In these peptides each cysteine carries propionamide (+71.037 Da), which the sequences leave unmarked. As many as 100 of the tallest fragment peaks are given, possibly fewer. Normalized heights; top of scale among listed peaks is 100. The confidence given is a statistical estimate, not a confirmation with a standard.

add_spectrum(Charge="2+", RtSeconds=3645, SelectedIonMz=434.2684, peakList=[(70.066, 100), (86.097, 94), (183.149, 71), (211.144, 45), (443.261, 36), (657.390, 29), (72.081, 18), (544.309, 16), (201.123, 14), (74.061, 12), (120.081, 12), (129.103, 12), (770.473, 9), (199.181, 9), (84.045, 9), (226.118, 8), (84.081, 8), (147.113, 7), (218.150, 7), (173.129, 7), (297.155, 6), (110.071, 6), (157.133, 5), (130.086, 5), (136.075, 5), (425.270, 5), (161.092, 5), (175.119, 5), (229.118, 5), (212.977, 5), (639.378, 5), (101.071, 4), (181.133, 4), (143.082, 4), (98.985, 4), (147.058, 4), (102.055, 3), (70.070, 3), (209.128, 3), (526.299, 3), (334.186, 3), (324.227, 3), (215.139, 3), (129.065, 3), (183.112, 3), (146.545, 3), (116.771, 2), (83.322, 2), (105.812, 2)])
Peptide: PLITPQAK - 99%
Mods: none; Theoretical neutral mass: 866.5226 Da; Precursor error: -0.4 ppm; Backbone bonds with an ion: 6 of 7; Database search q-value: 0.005; Protein match: Methylmalonate-semialdehyde/malonate-semialdehyde dehydrogenase [acylating], mitochondrial (ALDH6A1, Q07536); Residues: 359-366; Protein's organism: Bos taurus; Measured neutral mass: 866.522 Da; Order taken from the database: P5-Q6
Ion assignments:
70.066,immonium P
86.097,immonium L/I
183.149,a2
211.144,b2
443.261,y4
657.390,y6
544.309,y5
201.123,y2-NH3
74.061,immonium T
129.103,y1-H2O
770.473,y7
84.045,immonium Q-NH3
226.118,int PQ
84.081,immonium K-NH3
147.113,y1
218.150,y2
297.155,int PQA
130.086,y1-NH3
425.270,b4
639.378,y6-H2O
101.071,immonium Q
526.299,y5-H2O
324.227,b3
215.139,int IT

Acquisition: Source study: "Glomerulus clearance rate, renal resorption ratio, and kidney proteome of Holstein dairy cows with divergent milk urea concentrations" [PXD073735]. The sample analysed here came from Bos taurus. Conditions of this sample: strain: German Holstein; material: kidney cortex and medulla; medium: total mixed ration, 15% crude protein. Protein digestion was performed with trypsin. The peptides were measured on Q Exactive HF.